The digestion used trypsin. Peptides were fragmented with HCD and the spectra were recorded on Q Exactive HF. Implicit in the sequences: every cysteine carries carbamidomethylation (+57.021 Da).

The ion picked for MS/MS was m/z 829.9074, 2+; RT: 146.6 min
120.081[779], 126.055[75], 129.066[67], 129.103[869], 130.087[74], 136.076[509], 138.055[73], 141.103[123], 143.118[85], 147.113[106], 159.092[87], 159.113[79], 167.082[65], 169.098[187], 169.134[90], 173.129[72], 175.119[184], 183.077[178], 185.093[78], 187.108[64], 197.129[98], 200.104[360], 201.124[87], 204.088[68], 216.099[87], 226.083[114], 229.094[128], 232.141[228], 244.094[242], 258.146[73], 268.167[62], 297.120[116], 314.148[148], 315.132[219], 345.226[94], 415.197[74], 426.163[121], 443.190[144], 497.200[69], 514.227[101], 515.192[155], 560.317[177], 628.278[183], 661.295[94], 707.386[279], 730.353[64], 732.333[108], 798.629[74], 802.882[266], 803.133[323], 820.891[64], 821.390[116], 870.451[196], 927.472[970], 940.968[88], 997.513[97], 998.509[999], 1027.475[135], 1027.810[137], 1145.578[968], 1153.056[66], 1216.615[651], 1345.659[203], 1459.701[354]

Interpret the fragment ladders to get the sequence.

The neutral mass calculated from the precursor m/z 829.9074 and charge 2+ is 1657.800 Da.

y ladder, starting at 19.018 for water plus a proton, read from the C-terminus:
y1 175.119: +156.101 = R
y2 232.141: +57.022 = G
y3 345.226: +113.085 = L/I
y5 560.317: +215.091 = a gap (could be N + T, or Q + S, in either order)
y6 707.386: +147.069 = F
y7 870.451: +163.065 = Y
y8 927.472: +57.021 = G
y9 998.509: +71.037 = A
y10 1145.578: +147.069 = F
y11 1216.615: +71.037 = A
y12 1345.659: +129.044 = E
y13 1459.701: +114.042 = N
From: last y ion; to: whole peptide (MH+); difference: 199.11 = a gap (could be A + Q, in either order)

From the N-terminus, the b series, with one proton (1.007) as its origin:
b2 200.104: +199.097 = a gap (could be A + Q, in either order)
b3 314.148: +114.044 = N
b4 443.190: +129.042 = E
b5 514.227: +71.037 = A
b6 661.295: +147.068 = F
b7 732.333: +71.038 = A

What the steps support is [199.097]NEAFAGYF[215.091]LGR; they leave the rest open. Any L could be I.

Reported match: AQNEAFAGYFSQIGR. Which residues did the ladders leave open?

199.097 Da is AQ, whose residues add up to 199.096.
215.091 Da is SQ, whose residues add up to 215.091.
Whole peptide: calculated 1657.785 Da, measured 1657.800.

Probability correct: 99%
Annotated peaks: 175.12 -> y1+; 232.14 -> y2+; 345.23 -> y3+; 560.32 -> y5+; 707.39 -> y6+; 870.45 -> y7+; 927.47 -> y8+; 998.51 -> y9+; 1145.58 -> y10+; 1216.62 -> y11+; 1345.66 -> y12+; 1459.70 -> y13+; 730.35 -> y13++; 200.10 -> b2+; 314.15 -> b3+; 443.19 -> b4+; 514.23 -> b5+; 661.30 -> b6+; 732.33 -> b7+; 183.08 -> b2-NH3+; 297.12 -> b3-NH3+; 426.16 -> b4-NH3+; 497.20 -> b5-NH3+; 415.20 -> a4+; 820.89 -> prec-H2O++; 821.39 -> prec-NH3++; 129.07 -> AG internal; 216.10 -> SQ internal; 226.08 -> NE-H2O internal; 244.09 -> NE internal; 315.13 -> NEA internal; 120.08 -> immonium F; 136.08 -> immonium Y